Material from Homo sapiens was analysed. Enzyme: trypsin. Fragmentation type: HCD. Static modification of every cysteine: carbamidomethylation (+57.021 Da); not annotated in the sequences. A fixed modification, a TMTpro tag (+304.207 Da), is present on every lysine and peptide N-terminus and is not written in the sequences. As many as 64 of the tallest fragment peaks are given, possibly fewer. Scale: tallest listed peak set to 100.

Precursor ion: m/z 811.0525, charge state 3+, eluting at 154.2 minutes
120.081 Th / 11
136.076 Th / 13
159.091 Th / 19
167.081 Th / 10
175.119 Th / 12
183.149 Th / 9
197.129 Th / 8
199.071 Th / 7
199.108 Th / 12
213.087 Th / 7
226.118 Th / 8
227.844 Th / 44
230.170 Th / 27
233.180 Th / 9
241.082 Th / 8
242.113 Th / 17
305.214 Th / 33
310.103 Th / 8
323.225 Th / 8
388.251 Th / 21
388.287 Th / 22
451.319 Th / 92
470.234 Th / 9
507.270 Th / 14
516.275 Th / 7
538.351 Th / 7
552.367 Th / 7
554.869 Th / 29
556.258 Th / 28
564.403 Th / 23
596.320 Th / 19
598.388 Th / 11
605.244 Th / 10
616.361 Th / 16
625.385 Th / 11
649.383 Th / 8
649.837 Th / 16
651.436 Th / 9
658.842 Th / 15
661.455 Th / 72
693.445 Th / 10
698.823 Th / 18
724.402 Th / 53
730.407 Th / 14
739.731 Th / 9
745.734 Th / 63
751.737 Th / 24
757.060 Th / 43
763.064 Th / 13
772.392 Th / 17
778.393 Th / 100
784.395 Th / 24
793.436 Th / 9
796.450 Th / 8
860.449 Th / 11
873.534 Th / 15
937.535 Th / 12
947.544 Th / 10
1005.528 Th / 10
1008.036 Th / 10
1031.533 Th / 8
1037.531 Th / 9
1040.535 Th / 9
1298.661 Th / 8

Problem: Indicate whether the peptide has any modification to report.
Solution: Yes, list phosphorylation on T1, phosphorylation on S5 and oxidation on M11.

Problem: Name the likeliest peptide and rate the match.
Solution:
1. T[Phospho]LDRS[Phospho]GDLGDM[Oxidation]EPLK (0.99)

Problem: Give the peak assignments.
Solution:
| m/z | ion |
|---|---|
| 778.393 | p-H3PO4+++ |
| 451.319 | y1 |
| 661.455 | y3 |
| 305.214 | whole tag |
| 556.258 | b7-H3PO4++ |
| 564.403 | y2 |
| 698.823 | b10-H3PO4++ |
| 616.361 | b3-H3PO4 |
| 873.534 | y5-CH4SO |
| 937.535 | y5 |
| 605.244 | b7++ |
| 470.234 | b5-H3PO4++ |

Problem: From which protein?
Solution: Catenin delta-1 (CTNND1, O60716), residues 916 to 930.

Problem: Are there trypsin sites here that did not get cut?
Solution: Number missed: 1, directly after R4.

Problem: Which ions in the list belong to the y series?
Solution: y1, y2, y3 and y5.

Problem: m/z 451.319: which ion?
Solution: mz=451.319; ion=y1; description=the last residue (K), charge 1+